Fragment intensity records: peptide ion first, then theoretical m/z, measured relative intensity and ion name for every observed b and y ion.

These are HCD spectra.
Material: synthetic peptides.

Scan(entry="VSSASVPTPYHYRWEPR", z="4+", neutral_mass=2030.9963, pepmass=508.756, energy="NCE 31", msms=[(175.12,30,"y_1"),(187.11,120,"b_2"),(272.17,310,"y_2"),(345.18,10,"b_4"),(432.21,30,"b_5"),(435.22,60,"y_9+++"),(453.73,30,"y_6++"),(501.25,80,"y_11+++"),(522.26,40,"y_7++"),(531.28,20,"b_6"),(603.79,50,"y_8++"),(652.32,550,"y_9++"),(702.84,80,"y_10++"),(751.37,1000,"y_11++"),(800.90,50,"y_12++"),(844.42,110,"y_13++"),(879.94,20,"y_14++"),(880.92,10,"b_15++")])

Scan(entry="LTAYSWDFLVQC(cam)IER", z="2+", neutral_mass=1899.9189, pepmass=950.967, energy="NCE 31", msms=[(175.12,274,"y_1"),(215.14,253,"b_2"),(286.18,105,"b_3"),(304.16,189,"y_2"),(417.25,95,"y_3"),(449.24,32,"b_4"),(536.27,32,"b_5"),(577.28,421,"y_4"),(590.29,21,"y_9++"),(705.33,790,"y_5"),(804.40,947,"y_6"),(837.38,53,"b_7"),(917.49,642,"y_7"),(984.45,21,"b_8"),(1064.56,821,"y_8"),(1179.58,1000,"y_9"),(1365.66,589,"y_10"),(1452.69,790,"y_11"),(1615.76,126,"y_12"),(1686.79,21,"y_13")])

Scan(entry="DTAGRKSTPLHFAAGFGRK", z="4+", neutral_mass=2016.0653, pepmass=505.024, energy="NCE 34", msms=[(147.11,350,"y_1"),(217.08,410,"b_2"),(254.16,60,"y_4++"),(282.67,110,"y_5++"),(285.16,30,"y_8+++"),(318.18,110,"y_6++"),(358.69,40,"b_7++"),(360.24,170,"y_3"),(388.88,190,"b_11+++"),(400.89,70,"y_11+++"),(427.24,150,"y_8++"),(437.90,180,"b_12+++"),(461.58,80,"b_13+++"),(495.77,420,"y_9++"),(506.28,60,"y_14+++"),(514.28,170,"b_10++"),(552.31,80,"y_10++"),(558.32,270,"y_15+++"),(564.33,570,"y_5"),(577.33,280,"y_16+++"),(582.81,890,"b_11++"),(600.84,240,"y_11++"),(601.00,1000,"y_17+++"),(634.69,130,"y_18+++"),(635.36,960,"y_6"),(651.36,50,"y_12++"),(656.34,80,"b_12++"),(691.86,70,"b_13++"),(706.40,780,"y_7"),(853.47,420,"y_8"),(990.53,60,"y_9")])

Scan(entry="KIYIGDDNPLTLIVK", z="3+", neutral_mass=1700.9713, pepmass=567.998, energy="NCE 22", msms=[(147.11,50,"y_1"),(246.18,50,"y_2"),(359.27,40,"y_3"),(392.27,1000,"y_7++"),(460.23,170,"b_8++"),(472.35,70,"y_4"),(508.76,170,"b_9++"),(565.30,20,"b_10++"),(573.40,360,"y_5"),(615.82,40,"b_11++"),(672.36,20,"b_12++"),(686.48,220,"y_6"),(728.91,20,"b_13++"),(778.44,10,"b_14++"),(783.53,470,"y_7"),(805.41,60,"b_7"),(919.45,530,"b_8"),(1016.50,10,"b_9")])

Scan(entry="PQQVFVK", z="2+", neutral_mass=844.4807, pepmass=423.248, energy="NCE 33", msms=[(147.11,1000,"y_1"),(226.12,410,"b_2"),(246.18,260,"y_2"),(354.18,410,"b_3"),(393.25,240,"y_3"),(453.25,400,"b_4"),(492.32,130,"y_4"),(600.31,160,"b_5"),(620.38,130,"y_5"),(748.44,200,"y_6")])